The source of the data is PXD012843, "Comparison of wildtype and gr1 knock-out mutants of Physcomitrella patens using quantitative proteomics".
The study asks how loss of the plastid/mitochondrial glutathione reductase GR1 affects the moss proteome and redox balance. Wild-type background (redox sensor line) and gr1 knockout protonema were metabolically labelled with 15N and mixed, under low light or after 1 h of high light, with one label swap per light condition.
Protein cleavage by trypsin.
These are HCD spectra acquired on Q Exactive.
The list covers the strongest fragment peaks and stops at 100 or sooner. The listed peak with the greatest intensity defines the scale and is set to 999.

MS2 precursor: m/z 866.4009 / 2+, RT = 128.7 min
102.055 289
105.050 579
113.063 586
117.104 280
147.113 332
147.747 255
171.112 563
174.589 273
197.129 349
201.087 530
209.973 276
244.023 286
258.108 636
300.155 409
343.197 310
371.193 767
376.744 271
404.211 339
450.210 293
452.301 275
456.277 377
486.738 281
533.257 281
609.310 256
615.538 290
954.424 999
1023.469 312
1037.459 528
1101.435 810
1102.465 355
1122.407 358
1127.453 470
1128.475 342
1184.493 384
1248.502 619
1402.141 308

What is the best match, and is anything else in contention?
  LGEALFM[Oxidation]SGNYEGAEK, 99%

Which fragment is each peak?
E immonium at 102.055 | y1 at 147.113 | b2 at 171.112 | internal GEA at 258.108 | b3 at 300.155 | a4 at 343.197 | b4 at 371.193 | y4 at 404.211 | y5 at 533.257 | y9 at 954.424 | y10-CH4SO at 1037.459 | y10 at 1101.435 | y11 at 1248.502

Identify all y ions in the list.
y1, y4, y5, y9, y10 and y11.